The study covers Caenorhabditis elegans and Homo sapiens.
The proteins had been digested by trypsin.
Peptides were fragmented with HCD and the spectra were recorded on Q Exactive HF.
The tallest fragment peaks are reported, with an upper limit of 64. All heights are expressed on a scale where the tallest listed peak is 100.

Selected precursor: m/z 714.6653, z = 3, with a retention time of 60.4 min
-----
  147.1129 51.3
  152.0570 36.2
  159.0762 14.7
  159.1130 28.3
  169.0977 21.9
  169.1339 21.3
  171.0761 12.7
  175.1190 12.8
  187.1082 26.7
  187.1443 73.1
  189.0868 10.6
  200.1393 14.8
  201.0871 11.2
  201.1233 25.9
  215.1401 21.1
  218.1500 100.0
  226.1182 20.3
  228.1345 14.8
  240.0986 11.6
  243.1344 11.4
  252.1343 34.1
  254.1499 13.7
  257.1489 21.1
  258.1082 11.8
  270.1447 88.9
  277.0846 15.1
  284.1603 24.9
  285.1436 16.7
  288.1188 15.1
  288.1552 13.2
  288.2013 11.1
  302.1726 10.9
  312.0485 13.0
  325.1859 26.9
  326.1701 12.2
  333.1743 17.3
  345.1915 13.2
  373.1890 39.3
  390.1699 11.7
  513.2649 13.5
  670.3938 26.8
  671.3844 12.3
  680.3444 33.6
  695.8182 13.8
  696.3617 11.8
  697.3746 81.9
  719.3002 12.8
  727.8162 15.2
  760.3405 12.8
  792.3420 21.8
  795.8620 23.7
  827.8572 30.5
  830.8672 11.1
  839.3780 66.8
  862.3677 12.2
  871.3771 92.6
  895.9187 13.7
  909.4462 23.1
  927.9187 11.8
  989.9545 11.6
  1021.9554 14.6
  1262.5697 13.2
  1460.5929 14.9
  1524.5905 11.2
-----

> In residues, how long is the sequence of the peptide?
19 residues long.

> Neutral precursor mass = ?
The neutral mass is 2140.974 Da, from (m/z − 1.00728) × 3.

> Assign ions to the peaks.
147.1129 y1, 218.1500 y2, 333.1743 y3, 727.8162 y12^2+, 792.3420 y13^2+, 827.8572 y14^2+, 871.3771 y15^2+, 927.9187 y16^2+, 1021.9554 y18^2+, 187.1082 b2, 288.1552 b3, 200.1393 y2-H2O, 201.1233 y2-NH3, 1262.5697 y11-CH4SO, 695.8182 y12-CH4SO^2+, 719.3002 y12-NH3^2+, 760.3405 y13-CH4SO^2+, 795.8620 y14-CH4SO^2+, 839.3780 y15-CH4SO^2+, 862.3677 y15-H2O^2+, 895.9187 y16-CH4SO^2+, 989.9545 y18-CH4SO^2+, 169.0977 b2-H2O, 270.1447 b3-H2O, 159.1130 a2, 284.1603 internal STI-H2O, 288.1188 internal SAE, 302.1726 internal STI

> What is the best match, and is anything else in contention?
VSTISAEQFNEM[Oxidation]RGNEDAK
How sure: 99%

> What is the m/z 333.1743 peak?
Peak at m/z 333.1743, assigned y3: the last 3 residues (DAK), charge 1+.

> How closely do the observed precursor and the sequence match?
Calc. m/z 714.6638, error +2.1 ppm.

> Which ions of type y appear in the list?
y1, y2, y3, y12, y13, y14, y15, y16 and y18.

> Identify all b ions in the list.
b2 and b3.